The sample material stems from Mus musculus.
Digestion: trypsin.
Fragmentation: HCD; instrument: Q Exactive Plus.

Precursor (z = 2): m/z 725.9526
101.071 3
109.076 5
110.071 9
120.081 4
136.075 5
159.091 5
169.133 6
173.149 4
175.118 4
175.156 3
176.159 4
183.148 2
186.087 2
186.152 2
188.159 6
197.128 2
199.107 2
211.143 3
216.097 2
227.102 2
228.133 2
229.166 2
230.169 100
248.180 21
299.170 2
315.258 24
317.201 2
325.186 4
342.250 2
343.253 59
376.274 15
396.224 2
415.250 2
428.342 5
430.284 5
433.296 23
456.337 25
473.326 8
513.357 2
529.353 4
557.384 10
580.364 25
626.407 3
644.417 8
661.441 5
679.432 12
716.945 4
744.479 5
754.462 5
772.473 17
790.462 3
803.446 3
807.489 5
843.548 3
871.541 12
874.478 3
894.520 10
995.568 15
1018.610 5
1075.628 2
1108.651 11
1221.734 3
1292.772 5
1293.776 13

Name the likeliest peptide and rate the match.
[TMT6plex]-LITSQVFGK[TMT6plex]
Certainty: very high
Competing matches: none in contention

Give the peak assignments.
230.169 whole tag, 343.253 b1, 456.337 b2, 580.364 y3, 315.258 a1, 433.296 y2, 772.473 b5, 995.568 y7, 376.274 y1, 679.432 y4, 871.541 b6, 1108.651 y8, 894.520 y6, 557.384 b3, 644.417 b4, 807.489 y5, 1018.610 b7, 428.342 a2, 744.479 a5, 754.462 b5-H2O, 120.081 imm. F, 716.945 precursor-H2O^2+, 626.407 b4-H2O, 101.071 imm. Q, 843.548 a6, 790.462 y5-NH3, 216.097 int. SQ, 1075.628 b8, 228.133 int. QV